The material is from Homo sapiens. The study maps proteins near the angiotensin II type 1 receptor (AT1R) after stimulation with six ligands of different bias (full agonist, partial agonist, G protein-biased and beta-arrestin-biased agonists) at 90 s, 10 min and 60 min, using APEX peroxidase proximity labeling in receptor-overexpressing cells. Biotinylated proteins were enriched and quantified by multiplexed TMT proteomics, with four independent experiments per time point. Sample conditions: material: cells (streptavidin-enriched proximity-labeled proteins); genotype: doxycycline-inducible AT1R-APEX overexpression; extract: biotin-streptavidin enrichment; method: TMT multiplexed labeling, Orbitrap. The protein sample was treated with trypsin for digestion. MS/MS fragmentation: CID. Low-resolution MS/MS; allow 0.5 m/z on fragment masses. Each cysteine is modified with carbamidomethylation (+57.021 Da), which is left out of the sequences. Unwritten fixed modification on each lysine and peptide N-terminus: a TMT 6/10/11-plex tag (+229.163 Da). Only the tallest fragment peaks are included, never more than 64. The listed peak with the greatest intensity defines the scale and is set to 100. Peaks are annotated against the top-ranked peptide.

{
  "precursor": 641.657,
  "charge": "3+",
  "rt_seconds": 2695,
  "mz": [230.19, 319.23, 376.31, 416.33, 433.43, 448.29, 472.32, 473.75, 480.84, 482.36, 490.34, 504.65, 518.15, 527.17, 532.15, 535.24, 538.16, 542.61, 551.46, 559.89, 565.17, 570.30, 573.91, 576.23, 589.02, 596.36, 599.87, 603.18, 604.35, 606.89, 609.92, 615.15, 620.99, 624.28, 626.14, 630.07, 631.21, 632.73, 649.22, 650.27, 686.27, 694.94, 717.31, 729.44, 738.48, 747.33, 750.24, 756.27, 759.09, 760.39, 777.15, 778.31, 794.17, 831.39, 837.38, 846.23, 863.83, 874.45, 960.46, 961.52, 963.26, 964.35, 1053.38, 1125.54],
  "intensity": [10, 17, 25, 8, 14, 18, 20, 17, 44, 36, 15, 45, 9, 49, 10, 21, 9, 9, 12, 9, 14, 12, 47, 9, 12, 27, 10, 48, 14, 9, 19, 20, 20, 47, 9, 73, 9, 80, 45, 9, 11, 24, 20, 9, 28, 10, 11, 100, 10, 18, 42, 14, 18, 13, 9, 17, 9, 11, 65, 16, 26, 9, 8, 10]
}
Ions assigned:
535.24 → y5
649.22 → y6 +N
777.15 → y7 +Q
963.26 → y8 +W
482.36 → y8++
490.34 → b2 +IF
831.39 → b5 +INN
960.46 → b6 +E
480.84 → b6++
573.91 → b7++ +W
694.94 → b9++ +QN
738.48 → b10++ +S
846.23 → b12++ +ES
518.15 → y5-NH3
729.44 → b10-H2O++
837.38 → b12-H2O++
717.31 → b4 or y12++
650.27 → y6 13C
778.31 → y7 13C
961.52 → b6 13C
964.35 → y8 13C
Hits: {"IFINNEWQNSESGR": "99%"}
Modifications: only the fixed ones
Elemental formula: C81[13C]4H128N23[15N]O27
Bond coverage: 8 of 13
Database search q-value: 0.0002
Protein match: Retinal dehydrogenase 2 (ALDH1A2, O94788)
Protein positions: 40-53
Taxon: Homo sapiens
Order not shown by the fragments: I1-F2, I3-N5, E11-S12, G13-R14